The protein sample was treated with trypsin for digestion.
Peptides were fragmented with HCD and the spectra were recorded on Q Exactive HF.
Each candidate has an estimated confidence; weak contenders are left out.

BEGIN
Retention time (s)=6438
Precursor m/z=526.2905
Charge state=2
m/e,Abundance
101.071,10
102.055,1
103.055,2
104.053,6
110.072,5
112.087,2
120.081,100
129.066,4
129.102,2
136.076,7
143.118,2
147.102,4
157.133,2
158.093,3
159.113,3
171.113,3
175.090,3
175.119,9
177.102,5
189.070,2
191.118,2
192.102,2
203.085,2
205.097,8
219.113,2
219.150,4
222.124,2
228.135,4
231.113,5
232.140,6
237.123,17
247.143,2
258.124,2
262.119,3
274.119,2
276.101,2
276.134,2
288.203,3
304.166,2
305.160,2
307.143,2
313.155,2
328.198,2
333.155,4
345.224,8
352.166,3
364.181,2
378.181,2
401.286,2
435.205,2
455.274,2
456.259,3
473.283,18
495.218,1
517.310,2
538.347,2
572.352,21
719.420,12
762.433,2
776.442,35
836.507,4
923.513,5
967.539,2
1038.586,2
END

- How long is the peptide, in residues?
  The peptide is 10 residues long.

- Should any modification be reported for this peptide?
  No modifications to list.

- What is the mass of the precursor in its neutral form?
  M = (m/z − 1.00728) × 2 = 1050.566 Da.

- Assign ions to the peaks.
  101.071 (a2); 112.087 (immonium R-NH3); 120.081 (immonium F); 129.066 (b2); 143.118 (internal LG-CO); 158.093 (y1-NH3); 171.113 (internal LG); 175.119 (y1); 177.102 (internal FG-CO); 191.118 (internal AF-CO); 205.097 (internal FG); 219.113 (internal AF); 219.150 (internal FV-CO); 228.135 (internal VQ); 232.140 (y2); 247.143 (internal FV); 258.124 (b3-H2O); 276.134 (b3); 304.166 (internal GFV); 305.160 (a4); 328.198 (y3-NH3); 333.155 (b4); 345.224 (y3); 352.166 (internal FGF); 455.274 (y4-H2O); 456.259 (y4-NH3); 473.283 (y4); 572.352 (y5); 719.420 (y6); 776.442 (y7); 923.513 (y8)

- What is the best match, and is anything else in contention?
  GAFGFVQLGR
Chance of being right: 99%

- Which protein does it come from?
  Protein kinase domain-containing protein (CHLRE_11g481000v5, A0A2K3D8P8), residues 23 to 32.

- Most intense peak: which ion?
  The identity of the m/z 120.081 peak is immonium F: the immonium ion of phenylalanine.

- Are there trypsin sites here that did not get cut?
  No missed cleavages.

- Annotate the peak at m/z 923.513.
  The ion observed at m/z 923.513 is y8. It represents the last 8 residues (FGFVQLGR), charge 1+.